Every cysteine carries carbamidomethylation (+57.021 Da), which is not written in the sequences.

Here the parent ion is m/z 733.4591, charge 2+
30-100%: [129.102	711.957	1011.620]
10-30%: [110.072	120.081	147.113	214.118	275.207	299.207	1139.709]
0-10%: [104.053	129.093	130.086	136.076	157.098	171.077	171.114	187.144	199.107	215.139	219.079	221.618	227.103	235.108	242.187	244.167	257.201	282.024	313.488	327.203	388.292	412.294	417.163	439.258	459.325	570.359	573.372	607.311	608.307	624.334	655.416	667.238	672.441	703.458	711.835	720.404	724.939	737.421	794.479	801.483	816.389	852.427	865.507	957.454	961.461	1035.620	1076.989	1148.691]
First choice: [Carbamyl]-LGLKPLEVNAIKK
Certainty: very strong
Error: +0.6 ppm; Matched intensity: 65%; Backbone bonds with an ion: 11 of 12; From protein: U4/U6.U5 tri-snRNP-associated protein 1 (SART1, O43290); Position in protein: 130-142; Protein's organism: Homo sapiens; Neutral mass: 1464.904 Da; Order not shown by the fragments: P5-L6
Ions assigned: y1 147.113; y2 275.207; y3 388.292; y4 459.325; y5 573.372; y6 672.441; y7 801.483; y9 1011.620; y10 1139.709; y10^2+ 570.359; y12^2+ 655.416; b1 157.098; b2 214.118; b3 327.203; b7 794.479; y1-17 130.086; a1 129.102; a3 299.207; parent-17^2+ 724.939; int(GL) 171.114; int(LK) 242.187; int(PLEV) 439.258; int(PLEVNA) 624.334

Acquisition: Organism: Homo sapiens. Experimental condition: strain: U2OS; treatment: hydroxyurea; time: 2 h; extract: His10-SUMO-2 conjugate purification (denaturing). Proteolysis: trypsin. The peptide ions were fragmented by HCD.